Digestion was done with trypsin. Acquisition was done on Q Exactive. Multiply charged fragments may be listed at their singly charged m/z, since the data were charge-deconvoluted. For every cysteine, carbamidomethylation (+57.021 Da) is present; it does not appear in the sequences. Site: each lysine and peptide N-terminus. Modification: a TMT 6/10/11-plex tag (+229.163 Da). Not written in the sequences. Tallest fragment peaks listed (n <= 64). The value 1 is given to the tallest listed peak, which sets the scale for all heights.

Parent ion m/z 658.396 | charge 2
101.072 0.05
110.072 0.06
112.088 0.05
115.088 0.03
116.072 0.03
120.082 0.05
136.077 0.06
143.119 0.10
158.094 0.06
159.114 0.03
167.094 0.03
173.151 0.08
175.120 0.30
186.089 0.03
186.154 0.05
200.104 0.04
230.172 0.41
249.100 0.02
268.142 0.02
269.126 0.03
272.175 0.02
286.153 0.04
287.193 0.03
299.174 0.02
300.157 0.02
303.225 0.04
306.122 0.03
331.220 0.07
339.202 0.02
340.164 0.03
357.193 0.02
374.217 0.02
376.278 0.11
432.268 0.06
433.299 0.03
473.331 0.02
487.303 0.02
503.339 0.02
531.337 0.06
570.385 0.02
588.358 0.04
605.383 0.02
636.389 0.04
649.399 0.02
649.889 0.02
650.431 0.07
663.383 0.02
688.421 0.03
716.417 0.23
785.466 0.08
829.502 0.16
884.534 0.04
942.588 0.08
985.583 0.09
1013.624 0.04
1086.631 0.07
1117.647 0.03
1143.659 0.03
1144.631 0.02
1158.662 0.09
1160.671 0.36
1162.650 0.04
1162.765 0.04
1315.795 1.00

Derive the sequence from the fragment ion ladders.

Since the precursor at m/z 658.396 has charge 2+, its neutral mass is 1314.777 Da.

y ladder as read from the C-terminus, with water plus a proton (19.018) as the base:
y1 175.120: +156.102 = R
y3 374.217: +199.097 = perhaps A + Q (order unknown)
y4 487.303: +113.086 = L/I
y 785.466: +298.163 = a stretch that the mass alone does not identify
y 884.534: +99.068 = V
y 985.583: +101.049 = T
From the last y ion to the intact peptide (MH+): 330.20 = T with the terminal +229.16

Start at 1.007 (a proton) and follow the b series from the N-terminus:
b1 331.220: +330.213 = T with the terminal +229.16
b2 432.268: +101.048 = T
b3 531.337: +99.069 = V
b4 588.358: +57.021 = G
b5 716.417: +128.059 = Q
b6 829.502: +113.085 = L/I
b7 942.588: +113.086 = L/I
b8 1013.624: +71.036 = A
Between the last b ion and the whole peptide (MH+ - H2O): 284.15 = perhaps Q + R (order unknown)

Given the precursor mass, the b ion at 1013.624 and the y ion at 175.120 break bonds that are 128.05 apart: Q

The peptide in the match is TTVGQLLAQR, at 1314.782 Da by calculation. Caveat: nothing in these steps tells L from I.

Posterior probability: 0.99
Identified fragments:
immonium Q	101.07
immonium R-NH3	112.09
y1-NH3	158.09
y1	175.12
intact tag	230.17
y2-NH3	286.15
int GQL	299.17
a1	303.23
b1	331.22
y3-NH3	357.19
y3	374.22
b2	432.27
y4	487.30
a3	503.34
b3	531.34
b4	588.36
precursor-H2O 2+	649.40
precursor-NH3 2+	649.89
a5	688.42
b5	716.42
y7	785.47
b6	829.50
y8	884.53
b7	942.59
y9	985.58
b8	1013.62
precursor	1315.80